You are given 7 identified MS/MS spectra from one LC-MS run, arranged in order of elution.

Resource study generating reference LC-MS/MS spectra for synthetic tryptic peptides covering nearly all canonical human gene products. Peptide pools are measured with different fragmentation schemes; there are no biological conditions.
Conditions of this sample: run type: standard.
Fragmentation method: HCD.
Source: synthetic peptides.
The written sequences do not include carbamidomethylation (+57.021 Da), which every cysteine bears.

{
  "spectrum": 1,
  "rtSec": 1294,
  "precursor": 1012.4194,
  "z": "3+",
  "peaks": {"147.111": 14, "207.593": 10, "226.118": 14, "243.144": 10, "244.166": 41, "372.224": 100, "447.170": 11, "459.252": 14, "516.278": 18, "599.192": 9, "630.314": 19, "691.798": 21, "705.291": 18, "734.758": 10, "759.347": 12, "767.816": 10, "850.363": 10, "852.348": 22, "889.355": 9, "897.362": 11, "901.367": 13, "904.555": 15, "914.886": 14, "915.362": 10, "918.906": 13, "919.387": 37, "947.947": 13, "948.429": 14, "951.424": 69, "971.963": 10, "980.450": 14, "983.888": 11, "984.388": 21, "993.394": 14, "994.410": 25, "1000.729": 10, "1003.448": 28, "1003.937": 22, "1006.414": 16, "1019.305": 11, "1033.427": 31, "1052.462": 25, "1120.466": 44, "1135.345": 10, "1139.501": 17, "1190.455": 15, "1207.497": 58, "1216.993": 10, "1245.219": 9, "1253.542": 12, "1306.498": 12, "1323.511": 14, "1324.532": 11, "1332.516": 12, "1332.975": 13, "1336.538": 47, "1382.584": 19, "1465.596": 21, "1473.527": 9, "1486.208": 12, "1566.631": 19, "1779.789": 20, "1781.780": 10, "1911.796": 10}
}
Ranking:
#1 MDSNKEFVTSNESTEESSNCENGSPQK (very strong, 99%)
Modifications: only the fixed ones | Bonds covered: 19 of 26 | Residues the ladder does not order: M1-E6, C20-E21, P25-Q26
Peak assignments:
372.224 y_3
951.424 b_8
1207.497 y_11
1336.538 y_12
1120.466 y_10
919.387 y_8
1033.427 y_9
1052.462 b_9
852.348 b_7
984.388 y_18-NH3++ M+1
1465.596 y_13
691.798 b_12++
1382.584 b_12
630.314 y_6
1566.631 y_14
516.278 y_5
705.291 b_6
1139.501 b_10
1006.414 parent-H2O+++
1190.455 y_11-NH3
914.886 b_16++
1323.511 b_24-H2O++
226.118 int. PQ
147.111 y_1
459.252 y_4
993.394 b_18-NH3++
901.367 y_8-H2O
1253.542 b_11
1332.516 b_24++
983.888 y_18-NH3++
447.170 int. ESTE
850.363 b_15++
243.144 int. NK

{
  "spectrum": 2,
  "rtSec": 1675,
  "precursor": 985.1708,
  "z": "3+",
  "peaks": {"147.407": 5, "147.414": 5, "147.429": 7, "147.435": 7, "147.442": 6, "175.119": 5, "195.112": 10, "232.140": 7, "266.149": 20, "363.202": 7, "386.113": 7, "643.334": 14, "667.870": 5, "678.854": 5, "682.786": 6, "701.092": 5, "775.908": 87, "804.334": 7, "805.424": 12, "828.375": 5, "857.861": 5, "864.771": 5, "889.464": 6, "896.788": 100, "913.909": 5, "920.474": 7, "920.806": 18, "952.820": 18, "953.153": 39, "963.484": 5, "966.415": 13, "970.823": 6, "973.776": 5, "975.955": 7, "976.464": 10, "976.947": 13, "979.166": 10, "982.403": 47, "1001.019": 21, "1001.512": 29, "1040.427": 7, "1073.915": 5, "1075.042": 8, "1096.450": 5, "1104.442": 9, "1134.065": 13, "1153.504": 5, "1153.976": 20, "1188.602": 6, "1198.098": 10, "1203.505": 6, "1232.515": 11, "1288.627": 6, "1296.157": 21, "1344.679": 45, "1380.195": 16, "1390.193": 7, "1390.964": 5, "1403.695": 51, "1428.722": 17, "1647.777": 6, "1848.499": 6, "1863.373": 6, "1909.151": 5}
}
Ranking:
#1 PPAPPVQHEVRVQDGPSQTQPTMTISR (strong, 90%)
Modifications: none | Bonds covered: 10 of 26 | Residues the ladder does not order: P5-V6, H8-E9, V10-D14, G15-Q20, P21-S26
Peak assignments:
896.788 y_24+++
775.908 b_14++
1403.695 y_13
1344.679 y_24++
953.153 y_26+++ M+1
1001.512 y_18++ M+1
1001.019 y_18++
1296.157 y_23++
266.149 b_3
952.820 y_26+++
920.806 y_25+++ M+1
1428.722 y_26++
1380.195 y_25++
1134.065 y_20++
805.424 y_7
979.166 parent-H2O+++
1198.098 y_21++
195.112 b_2
1075.042 b_20++
363.202 b_4
1390.193 b_26++
920.474 y_25+++
175.119 y_1

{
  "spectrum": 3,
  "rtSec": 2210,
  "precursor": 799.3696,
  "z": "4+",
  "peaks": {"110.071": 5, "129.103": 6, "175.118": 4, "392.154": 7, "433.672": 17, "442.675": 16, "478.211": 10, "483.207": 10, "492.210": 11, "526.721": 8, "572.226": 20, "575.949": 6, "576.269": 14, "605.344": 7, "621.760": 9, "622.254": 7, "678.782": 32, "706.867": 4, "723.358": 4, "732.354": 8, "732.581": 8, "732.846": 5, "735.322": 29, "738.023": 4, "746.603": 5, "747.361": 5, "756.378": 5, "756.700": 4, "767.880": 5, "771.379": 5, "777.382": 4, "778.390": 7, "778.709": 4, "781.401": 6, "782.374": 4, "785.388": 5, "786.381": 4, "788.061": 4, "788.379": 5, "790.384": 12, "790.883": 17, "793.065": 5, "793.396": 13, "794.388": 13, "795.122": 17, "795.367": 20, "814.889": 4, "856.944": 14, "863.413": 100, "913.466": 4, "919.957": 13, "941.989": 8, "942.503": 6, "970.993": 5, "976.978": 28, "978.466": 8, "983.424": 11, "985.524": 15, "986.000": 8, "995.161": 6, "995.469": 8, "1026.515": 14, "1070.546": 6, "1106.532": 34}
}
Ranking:
#1 HYCHANTVCVNLPGLYRCDCVPGYIR (strong, 90%)
Modifications: only the fixed ones | Bonds covered: 11 of 25 | Residues the ladder does not order: H1-N6, L15-V21, P22-I25
Peak assignments:
863.413 y_14++
1106.532 y_18++
678.782 b_11++
735.322 b_12++
976.978 y_16++
795.367 parent-NH3++++ M+1
572.226 b_9++
795.122 parent-NH3++++
433.672 b_7-H2O++
442.675 b_7++
1026.515 y_17++
919.957 y_15++
492.210 b_8++
983.424 b_8
483.207 b_8-H2O++
621.760 b_10++
392.154 b_6++
605.344 y_5
575.949 y_14+++
747.361 int. PGLYRC
110.071 immonium H
777.382 y_12-H2O++
175.118 y_1
786.381 y_12++
814.889 y_13++
738.023 y_18+++

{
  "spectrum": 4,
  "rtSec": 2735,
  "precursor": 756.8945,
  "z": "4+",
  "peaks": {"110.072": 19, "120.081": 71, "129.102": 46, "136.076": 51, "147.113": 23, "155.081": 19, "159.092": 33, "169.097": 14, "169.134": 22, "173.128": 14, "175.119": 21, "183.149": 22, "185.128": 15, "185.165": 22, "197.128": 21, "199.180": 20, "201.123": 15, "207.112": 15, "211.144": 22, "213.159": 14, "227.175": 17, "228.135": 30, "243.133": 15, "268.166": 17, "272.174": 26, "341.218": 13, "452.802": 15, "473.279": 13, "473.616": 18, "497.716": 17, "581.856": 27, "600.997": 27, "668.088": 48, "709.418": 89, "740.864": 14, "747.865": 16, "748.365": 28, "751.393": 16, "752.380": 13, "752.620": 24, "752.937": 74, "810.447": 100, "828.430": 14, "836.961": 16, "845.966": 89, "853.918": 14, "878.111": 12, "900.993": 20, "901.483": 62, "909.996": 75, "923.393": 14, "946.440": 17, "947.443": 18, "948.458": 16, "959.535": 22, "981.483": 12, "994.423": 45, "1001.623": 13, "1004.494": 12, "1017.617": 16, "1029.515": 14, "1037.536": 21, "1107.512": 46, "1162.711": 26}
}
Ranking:
#1 WLGCVCFALVQADSPSAPVNVTVRHLK (strong, 90%)
Modifications: only the fixed ones | Bonds covered: 10 of 26 | Residues the ladder does not order: W1-F7, P15-A17, P18-L26
Peak assignments:
810.447 y_15++
709.418 y_13++
845.966 y_16++
909.996 y_17++
752.937 y_14++
120.081 immonium F
901.483 y_17-NH3++
1107.512 b_9
129.102 y_1-H2O
994.423 b_8
159.092 immonium W
228.135 int. VQ
581.856 y_10++
272.174 a_2
1162.711 y_10
147.113 y_1
169.134 int. PV-CO
959.535 y_18++
185.165 int. LV-CO
197.128 int. PV
900.993 y_17-H2O++
110.072 immonium H
473.616 y_13+++ M+1
268.166 int. APV
836.961 y_16-H2O++
185.128 int. AL
201.123 int. VT
213.159 int. LV
923.393 b_7
173.128 int. VT-CO
169.097 int. AP
341.218 int. LVQ
473.279 y_13+++

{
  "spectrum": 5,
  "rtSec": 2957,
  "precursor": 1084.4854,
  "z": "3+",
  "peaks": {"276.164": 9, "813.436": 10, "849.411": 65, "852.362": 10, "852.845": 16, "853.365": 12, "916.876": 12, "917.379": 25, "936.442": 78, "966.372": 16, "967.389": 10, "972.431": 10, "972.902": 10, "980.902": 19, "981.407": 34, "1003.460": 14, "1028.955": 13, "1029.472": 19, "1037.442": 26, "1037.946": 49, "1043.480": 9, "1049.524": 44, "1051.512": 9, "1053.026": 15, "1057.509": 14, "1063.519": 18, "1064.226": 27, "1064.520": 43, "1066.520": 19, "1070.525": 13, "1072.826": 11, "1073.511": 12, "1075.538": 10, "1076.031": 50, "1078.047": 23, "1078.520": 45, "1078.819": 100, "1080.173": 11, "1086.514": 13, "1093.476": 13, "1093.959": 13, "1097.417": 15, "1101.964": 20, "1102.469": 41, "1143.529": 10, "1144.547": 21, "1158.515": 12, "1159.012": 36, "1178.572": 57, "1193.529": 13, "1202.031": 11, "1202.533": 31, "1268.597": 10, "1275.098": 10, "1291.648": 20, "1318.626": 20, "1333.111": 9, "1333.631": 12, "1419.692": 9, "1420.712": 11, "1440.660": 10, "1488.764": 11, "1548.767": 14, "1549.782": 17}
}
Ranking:
#1 EDEDKSFDMPHSWVEQIEISPEAFETR (strong, 90%)
Modifications: none | Bonds covered: 10 of 26 | Residues the ladder does not order: E1-D8, P10-V14, P21-E25, T26-R27
Peak assignments:
1078.819 parent-NH3+++
936.442 y_8
849.411 y_7
1178.572 y_10
1037.946 b_17++ M+1
1049.524 y_9
1102.469 b_18++ M+1
981.407 b_16++ M+1
1037.442 b_17++
917.379 b_15++ M+1
1078.047 y_18++
1101.964 b_18++
1291.648 y_11
980.902 b_16++
1549.782 y_13 M+1
966.372 b_8
1097.417 b_9
1548.767 y_13
1093.476 b_18-NH3++
1193.529 b_20-NH3++
916.876 b_15++
1158.515 b_19++
1202.031 b_20++
1143.529 y_19++
852.362 b_14++
1419.692 y_12
276.164 y_2

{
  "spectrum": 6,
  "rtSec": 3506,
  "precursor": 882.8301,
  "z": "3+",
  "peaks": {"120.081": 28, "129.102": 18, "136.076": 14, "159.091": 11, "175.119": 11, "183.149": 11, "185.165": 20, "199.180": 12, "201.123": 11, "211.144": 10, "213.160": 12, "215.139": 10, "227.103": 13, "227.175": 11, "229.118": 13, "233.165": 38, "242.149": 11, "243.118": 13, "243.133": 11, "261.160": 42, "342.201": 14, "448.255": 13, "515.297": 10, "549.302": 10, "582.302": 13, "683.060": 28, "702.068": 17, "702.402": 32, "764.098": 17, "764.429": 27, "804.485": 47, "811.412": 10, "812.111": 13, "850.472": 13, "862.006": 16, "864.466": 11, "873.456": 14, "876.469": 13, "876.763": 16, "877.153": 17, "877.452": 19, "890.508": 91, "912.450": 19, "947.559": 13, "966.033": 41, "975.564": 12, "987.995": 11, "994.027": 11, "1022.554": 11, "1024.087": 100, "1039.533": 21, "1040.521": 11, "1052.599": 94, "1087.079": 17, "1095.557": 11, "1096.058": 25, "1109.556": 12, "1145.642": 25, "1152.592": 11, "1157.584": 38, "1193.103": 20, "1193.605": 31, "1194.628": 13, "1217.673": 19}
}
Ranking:
#1 VLGSWGPGLGDGVAAVPVLRALEVASR (strong, 90%)
Modifications: none | Bonds covered: 9 of 26 | Residues the ladder does not order: V1-L2, G3-S4, G8-L9, G12-S26
Peak assignments:
1024.087 y_21++
1052.599 y_22++
890.508 y_18++
804.485 y_16++
1145.642 y_23++
1039.533 b_11
185.165 a_2
1217.673 y_25++
877.153 parent-NH3+++
862.006 y_17++
342.201 int. LEV
812.111 y_25+++
582.302 b_6-H2O
975.564 y_20++
213.160 b_2
175.119 y_1
159.091 immonium W
242.149 int. VAA

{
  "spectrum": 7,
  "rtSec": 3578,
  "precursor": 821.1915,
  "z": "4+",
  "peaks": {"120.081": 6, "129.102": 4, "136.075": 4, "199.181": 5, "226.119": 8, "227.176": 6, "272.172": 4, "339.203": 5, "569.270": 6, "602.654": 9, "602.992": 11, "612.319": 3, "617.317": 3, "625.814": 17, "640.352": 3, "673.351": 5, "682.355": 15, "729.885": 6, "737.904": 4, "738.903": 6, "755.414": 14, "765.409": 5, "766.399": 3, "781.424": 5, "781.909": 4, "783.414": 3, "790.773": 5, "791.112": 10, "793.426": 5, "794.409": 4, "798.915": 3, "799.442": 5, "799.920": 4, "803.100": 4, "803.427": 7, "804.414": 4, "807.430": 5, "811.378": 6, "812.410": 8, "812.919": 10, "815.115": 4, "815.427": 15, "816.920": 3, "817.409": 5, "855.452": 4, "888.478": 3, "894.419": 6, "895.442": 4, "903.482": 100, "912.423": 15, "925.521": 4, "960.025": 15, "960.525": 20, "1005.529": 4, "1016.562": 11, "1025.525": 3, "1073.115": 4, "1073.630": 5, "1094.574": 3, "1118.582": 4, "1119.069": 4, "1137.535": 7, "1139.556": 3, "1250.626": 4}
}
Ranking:
#1 SHYFYLTPQILLPFSPLTSQEFDLIRR (strong, 90%)
Modifications: none | Bonds covered: 8 of 26 | Residues the ladder does not order: S1-L6, P8-Q9, P13-F14, P16-R27
Peak assignments:
903.482 y_15++
960.525 y_16++ M+1
625.814 b_10++
960.025 y_16++
912.423 b_7
682.355 b_11++
602.992 y_15+++ M+1
1016.562 y_17++
791.112 y_20+++ M+1
602.654 y_15+++
226.119 int. PQ
1137.535 b_9
569.270 b_9++
120.081 immonium F
729.885 b_12-H2O++
811.378 b_6
894.419 b_7-H2O
738.903 b_12++
227.176 int. IL
339.203 int. PQI
781.424 y_13++
199.181 int. IL-CO
790.773 y_20+++
673.351 b_11-H2O++
1250.626 b_10
136.075 immonium Y
1073.115 y_18++
737.904 y_12++
1094.574 b_19-H2O++
640.352 y_16+++
816.920 parent-NH3++++